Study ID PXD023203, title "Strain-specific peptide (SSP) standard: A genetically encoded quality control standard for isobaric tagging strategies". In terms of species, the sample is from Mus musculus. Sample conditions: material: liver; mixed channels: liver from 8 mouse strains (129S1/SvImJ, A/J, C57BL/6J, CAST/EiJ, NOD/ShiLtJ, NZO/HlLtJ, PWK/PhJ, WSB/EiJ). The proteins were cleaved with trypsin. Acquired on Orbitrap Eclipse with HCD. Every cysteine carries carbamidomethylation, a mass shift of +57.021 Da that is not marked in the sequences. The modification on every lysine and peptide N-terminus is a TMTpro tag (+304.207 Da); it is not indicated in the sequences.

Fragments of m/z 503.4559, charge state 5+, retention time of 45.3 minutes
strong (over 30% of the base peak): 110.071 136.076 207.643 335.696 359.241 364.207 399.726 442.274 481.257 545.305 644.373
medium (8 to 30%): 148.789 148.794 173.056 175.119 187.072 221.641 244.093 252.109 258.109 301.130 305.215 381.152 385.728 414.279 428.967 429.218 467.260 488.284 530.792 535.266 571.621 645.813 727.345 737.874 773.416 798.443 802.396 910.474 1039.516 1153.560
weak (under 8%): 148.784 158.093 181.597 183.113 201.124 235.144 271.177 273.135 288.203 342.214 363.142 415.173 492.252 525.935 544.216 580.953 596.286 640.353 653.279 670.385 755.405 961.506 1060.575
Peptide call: HIDGAYVYHNEHEVGEAIR, 0.99
Mods: only the fixed ones
Elemental formula: C105[13C]7H166N30[15N]2O34
Calculated mass: 2512.2420 Da
Error: +0.5 ppm
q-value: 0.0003
Organism: Mus musculus
Neutral mass: 2512.243 Da
Peaks accounted for: imm. H 110.071, imm. Y 136.076, y1-NH3+ 158.093, internal DG 173.056, y1+ 175.119, internal GE 187.072, b1++ 221.641, internal NE 244.093, internal HN 252.109, internal GEA 258.109, y2-NH3+ 271.177, internal YH-CO 273.135, y2+ 288.203, internal YH 301.130, cleaved tag 305.215, b3++ 335.696, y3-NH3+ 342.214, y3+ 359.241, internal HNE-H2O 363.142, b4++ 364.207, internal HNE 381.152, b5++ 399.726, a1+ 414.279, internal YHN 415.173, b1+ 442.274, b6++ 481.257, y4+ 488.284, b10+++ 492.252, b7++ 530.792, b11+++ 535.266, internal YHNE 544.216, y5+ 545.305, b12+++ 580.953, y15+++ 596.286, y6+ 644.373, y11++ 645.813, b3+ 670.385, y12++ 727.345, b10++ 737.874, y7-H2O+ 755.405, y7+ 773.416, b5+ 798.443, b11++ 802.396, y8+ 910.474, b6+ 961.506, y9+ 1039.516, b7+ 1060.575, y10+ 1153.560